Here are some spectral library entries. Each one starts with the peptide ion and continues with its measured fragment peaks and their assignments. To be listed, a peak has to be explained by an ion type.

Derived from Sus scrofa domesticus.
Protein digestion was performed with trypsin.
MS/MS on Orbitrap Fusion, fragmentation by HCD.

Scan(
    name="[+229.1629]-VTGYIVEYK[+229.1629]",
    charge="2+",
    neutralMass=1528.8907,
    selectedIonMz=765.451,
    peaks=[(230.170,100,"tag ion"),(376.275,34,"y1"),(650.371,30,"b4"),(763.454,29,"b5"),(329.238,28,"b1"),(301.244,27,"a1"),(539.339,20,"y2"),(1201.667,17,"y8"),(862.522,17,"b6"),(622.376,16,"a4"),(991.566,15,"b7"),(668.383,14,"y3"),(880.530,10,"y5"),(136.076,10,"Y immonium"),(487.307,9,"b3"),(430.286,9,"b2"),(1100.613,8,"y7")]
)
P(correct): 99%

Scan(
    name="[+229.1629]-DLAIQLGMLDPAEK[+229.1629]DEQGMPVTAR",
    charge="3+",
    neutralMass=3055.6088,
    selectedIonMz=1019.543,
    peaks=[(879.453,100,"y14^2"),(230.170,46,"tag ion"),(529.318,42,"b3"),(770.457,29,"b5"),(642.401,29,"b4"),(345.197,28,"b1"),(458.280,22,"b2"),(175.119,17,"y1"),(988.485,13,"y9"),(1299.709,12,"b10"),(731.387,12,"y7"),(940.562,10,"b7"),(543.324,9,"y5"),(883.540,8,"b6"),(430.286,8,"a2"),(859.442,6,"y8"),(730.888,6,"y11^2"),(742.463,6,"a5"),(501.322,5,"a3"),(795.407,5,"y12^2"),(614.406,4,"a4"),(936.965,4,"y15^2")]
)
P(correct): 99%

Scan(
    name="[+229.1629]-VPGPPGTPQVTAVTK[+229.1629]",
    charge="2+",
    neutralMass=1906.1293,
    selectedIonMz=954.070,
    peaks=[(230.170,100,"tag ion"),(329.238,89,"b1"),(301.243,72,"a1"),(712.917,66,"y12^2"),(1072.650,52,"y8"),(789.953,31,"y14^2"),(477.323,25,"y2"),(748.474,21,"y5"),(376.275,16,"y1"),(483.312,15,"b3"),(647.428,14,"y4"),(507.256,13,"int PGPPGT"),(847.540,12,"y6"),(703.912,11,"y12-18^2"),(155.081,11,"int PG"),(1578.893,10,"y14"),(576.391,10,"y3"),(226.118,10,"int PQ"),(835.483,10,"b7"),(780.948,10,"y14-18^2"),(1327.767,9,"y11"),(741.427,9,"y13^2"),(353.181,7,"int PPGT"),(252.134,7,"int PGP"),(325.187,6,"int PQV"),(1425.823,5,"y12 13C"),(1424.816,5,"y12"),(664.391,5,"y11^2"),(580.365,5,"b4")]
)
P(correct): 99%